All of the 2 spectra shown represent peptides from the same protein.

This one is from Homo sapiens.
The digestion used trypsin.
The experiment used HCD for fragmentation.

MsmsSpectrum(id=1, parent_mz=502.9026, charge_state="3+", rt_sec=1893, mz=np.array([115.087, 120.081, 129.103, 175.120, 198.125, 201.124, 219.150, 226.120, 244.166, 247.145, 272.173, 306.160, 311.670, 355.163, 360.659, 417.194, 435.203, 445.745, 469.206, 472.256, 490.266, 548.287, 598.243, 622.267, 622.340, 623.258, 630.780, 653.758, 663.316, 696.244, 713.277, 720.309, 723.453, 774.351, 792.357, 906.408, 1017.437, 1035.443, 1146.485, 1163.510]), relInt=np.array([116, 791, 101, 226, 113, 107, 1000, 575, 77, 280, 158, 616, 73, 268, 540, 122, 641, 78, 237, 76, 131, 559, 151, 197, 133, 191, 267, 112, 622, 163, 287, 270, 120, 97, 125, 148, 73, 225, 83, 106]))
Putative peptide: FVPQENEDLEMR
Estimated probability: 99%
Labelled peaks:
* 175.120 = y1
* 306.160 = y2
* 435.203 = y3
* 548.287 = y4
* 663.316 = y5
* 792.357 = y6
* 906.408 = y7
* 1035.443 = y8
* 1163.510 = y9
* 630.780 = y10^2
* 247.145 = b2
* 472.256 = b4
* 417.194 = y3-18
* 774.351 = y6-18
* 1017.437 = y8-18
* 1146.485 = y9-17
* 622.267 = y10-17^2
* 219.150 = a2
* 198.125 = int. PQ-28
* 226.120 = int. PQ
* 355.163 = int. PQE
* 469.206 = int. PQEN
* 713.277 = int. PQENED
* 120.081 = imm. F

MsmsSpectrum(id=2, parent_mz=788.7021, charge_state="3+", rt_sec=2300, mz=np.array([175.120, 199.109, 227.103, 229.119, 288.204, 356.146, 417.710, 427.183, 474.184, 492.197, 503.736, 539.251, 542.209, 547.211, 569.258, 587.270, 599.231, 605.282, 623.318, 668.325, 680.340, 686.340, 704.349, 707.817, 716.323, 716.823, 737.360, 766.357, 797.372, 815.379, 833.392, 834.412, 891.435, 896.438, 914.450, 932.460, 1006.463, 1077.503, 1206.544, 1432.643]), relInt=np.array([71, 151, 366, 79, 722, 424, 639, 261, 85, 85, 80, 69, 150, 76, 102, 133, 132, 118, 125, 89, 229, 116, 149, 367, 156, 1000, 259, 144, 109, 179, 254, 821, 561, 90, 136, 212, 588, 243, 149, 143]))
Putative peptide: TSTSDLVEVPEEAN[Deamidated]GPGGGYDLR
Estimated probability: 99%
Labelled peaks:
* 175.120 = y1
* 288.204 = y2
* 623.318 = y5
* 680.340 = y6
* 737.360 = y7
* 834.412 = y8
* 417.710 = y8^2
* 891.435 = y9
* 1006.463 = y10
* 503.736 = y10^2
* 1077.503 = y11
* 539.251 = y11^2
* 1206.544 = y12
* 1432.643 = y14
* 716.823 = y14^2
* 766.357 = y15^2
* 492.197 = b5
* 605.282 = b6
* 704.349 = b7
* 833.392 = b8
* 932.460 = b9
* 707.817 = y14-18^2
* 474.184 = b5-18
* 587.270 = b6-18
* 686.340 = b7-18
* 815.379 = b8-18
* 914.450 = b9-18
* 199.109 = int. PE-28
* 227.103 = int. PE
* 229.119 = int. DL
* 356.146 = int. PEE
* 427.183 = int. PEEA
* 542.209 = int. PEEAN[Deamidated]
* 599.231 = int. PEEAN[Deamidated]G

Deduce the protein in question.
SH3 and cysteine-rich domain-containing protein (STAC, Q99469).

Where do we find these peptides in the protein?
TSTSDLVEVPEEANGPGGGYDLR (228-250), FVPQENEDLEMR (296-307).

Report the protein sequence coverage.
35 of 402 residues covered (9%).